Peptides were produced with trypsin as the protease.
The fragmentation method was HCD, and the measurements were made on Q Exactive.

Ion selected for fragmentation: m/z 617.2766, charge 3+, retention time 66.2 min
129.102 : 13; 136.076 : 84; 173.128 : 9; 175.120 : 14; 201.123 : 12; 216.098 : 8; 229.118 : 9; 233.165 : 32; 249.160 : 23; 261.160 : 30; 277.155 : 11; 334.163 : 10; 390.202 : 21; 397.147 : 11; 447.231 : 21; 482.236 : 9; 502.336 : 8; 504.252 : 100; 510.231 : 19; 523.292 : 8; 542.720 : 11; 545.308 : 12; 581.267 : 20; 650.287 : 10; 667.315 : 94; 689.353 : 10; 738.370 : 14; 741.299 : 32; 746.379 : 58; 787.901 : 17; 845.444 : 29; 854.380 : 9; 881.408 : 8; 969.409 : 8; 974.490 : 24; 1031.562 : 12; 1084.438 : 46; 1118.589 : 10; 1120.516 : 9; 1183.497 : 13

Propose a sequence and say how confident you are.
1. SGDHIAC(+57.02)IDDVYGGTNR [99%]

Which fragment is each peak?
136.076: imm Y
175.120: y1
201.123: int ID-CO
216.098: int TN
229.118: int ID
334.163: y6²⁺
397.147: b4
447.231: y4
482.236: a5
504.252: y5
510.231: b5
542.720: b10²⁺
581.267: b6
650.287: y6-NH3
667.315: y6
741.299: b7
854.380: b8
881.408: y8
969.409: b9
1084.438: b10
1183.497: b11

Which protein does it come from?
cystathionine gamma-lyase (NEMVEDRAFT_v1g184363, A7S143), residues 100 to 116.

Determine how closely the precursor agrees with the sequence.
The calculated value is m/z 617.2760, and the resulting error is +1.0 ppm.